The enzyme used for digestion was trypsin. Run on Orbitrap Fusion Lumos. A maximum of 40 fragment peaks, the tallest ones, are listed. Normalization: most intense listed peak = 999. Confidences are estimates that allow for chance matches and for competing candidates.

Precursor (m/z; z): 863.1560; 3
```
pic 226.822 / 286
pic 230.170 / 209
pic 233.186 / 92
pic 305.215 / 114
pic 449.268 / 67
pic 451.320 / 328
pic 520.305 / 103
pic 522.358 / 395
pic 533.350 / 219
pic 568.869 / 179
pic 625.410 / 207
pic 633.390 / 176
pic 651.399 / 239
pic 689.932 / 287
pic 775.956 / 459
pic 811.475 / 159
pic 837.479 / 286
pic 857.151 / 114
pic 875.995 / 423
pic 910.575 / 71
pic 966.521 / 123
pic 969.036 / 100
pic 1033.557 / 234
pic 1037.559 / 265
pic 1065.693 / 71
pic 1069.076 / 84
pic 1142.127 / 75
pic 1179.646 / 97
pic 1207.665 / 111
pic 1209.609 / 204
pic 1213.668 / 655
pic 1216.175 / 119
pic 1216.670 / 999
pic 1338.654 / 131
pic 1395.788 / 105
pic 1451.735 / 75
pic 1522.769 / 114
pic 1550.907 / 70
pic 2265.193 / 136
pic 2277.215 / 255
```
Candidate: (+304.21)-GSALK(+304.21)ALEGDAEWEAK(+304.21)
How sure: 0.99
Other possibilities: none in contention
Chemical formula: C97[13C]21H190N22[15N]6O35
Theoretical neutral mass: 2586.4475 Da
Precursor error: -0.5 ppm
Bonds covered: 13 of 15
Measured neutral mass: 2586.446 Da
Residues whose order the peaks leave open: G1-S2, G9-D10
Assignments: 305.22 is whole tag, 449.27 is b_2, 451.32 is y_1, 520.31 is b_3, 522.36 is y_2, 533.35 is b_5++, 568.87 is b_6++, 625.41 is b_7++, 633.39 is b_4, 651.40 is y_3, 689.93 is b_8++, 775.96 is b_10++, 811.48 is b_11++, 837.48 is y_4, 857.15 is prec-H2O+++, 876.00 is b_12++, 966.52 is y_5, 969.04 is b_13++, 1033.56 is b_14++, 1037.56 is y_6, 1065.69 is b_5, 1069.08 is b_15++, 1209.61 is y_8, 1338.65 is y_9, 1451.74 is y_10, 1522.77 is y_11, 1550.91 is b_10